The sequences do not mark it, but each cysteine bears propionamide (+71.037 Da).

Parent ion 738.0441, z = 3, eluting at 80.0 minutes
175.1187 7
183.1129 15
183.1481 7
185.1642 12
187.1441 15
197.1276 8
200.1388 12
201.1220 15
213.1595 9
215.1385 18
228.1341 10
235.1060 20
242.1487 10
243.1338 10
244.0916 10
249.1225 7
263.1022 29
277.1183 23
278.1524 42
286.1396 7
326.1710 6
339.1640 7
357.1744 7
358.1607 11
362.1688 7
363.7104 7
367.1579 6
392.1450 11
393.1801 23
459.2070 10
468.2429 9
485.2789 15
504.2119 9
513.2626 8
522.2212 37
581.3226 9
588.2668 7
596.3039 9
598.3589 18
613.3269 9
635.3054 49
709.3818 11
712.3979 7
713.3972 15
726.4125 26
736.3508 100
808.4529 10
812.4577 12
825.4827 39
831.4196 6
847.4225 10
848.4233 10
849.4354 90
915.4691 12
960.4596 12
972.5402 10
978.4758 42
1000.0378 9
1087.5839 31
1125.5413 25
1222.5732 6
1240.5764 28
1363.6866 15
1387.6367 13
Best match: IKENIQVFDFELTLEDMK
Confidence: 98%
PTMs: none; Elemental formula: C100H158N22O32S; Calculated mass: 2211.1133 Da; Mass error: -1.3 ppm; Backbone bonds with an ion: 12 of 17; Observed mass: 2211.110 Da
Peak labels: y6 = 736.35, y7 = 849.44, y5 = 635.31, y2 = 278.15, y8 = 978.48, b7 = 825.48, y4 = 522.22, b9 = 1087.58, int FD = 263.10, y10 = 1240.58, b6 = 726.41, y9 = 1125.54, int FE = 277.12, y3 = 393.18, int FD-CO = 235.11, b5 = 598.36, int LT = 215.14, b11 = 1363.69, int LT-CO = 187.14, y11 = 1387.64, int NI-CO = 200.14, y8-H2O = 960.46, int DFE = 392.15, b6-NH3 = 709.38, int LED = 358.16, int EN = 244.09, int IQ = 242.15, b7-NH3 = 808.45, int TLED = 459.21, int NI = 228.13, int EL = 243.13, b8 = 972.54, y4-H2O = 504.21, b5-NH3 = 581.32, b4-NH3 = 468.24, int LT-H2O = 197.13, int FE-CO = 249.12, int ENI-H2O = 339.16, int ENI = 357.17, b6(2+) = 363.71, int VFD = 362.17, y7-H2O = 831.42, y10-H2O = 1222.57
Apparently also in the isolation window: AFLDFHALPYQVVEVNPVR, charge 3, m/z 738.73; its peaks: y1 = 175.12, y4 = 485.28, y6 = 713.40, y7 = 812.46, b8 = 915.47

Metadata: Taxonomy: Bos taurus. The sample: strain: German Holstein; material: kidney cortex and medulla; medium: total mixed ration, 15% crude protein. Proteolysis: trypsin. The mass spectrometer used for acquisition was Q Exactive HF.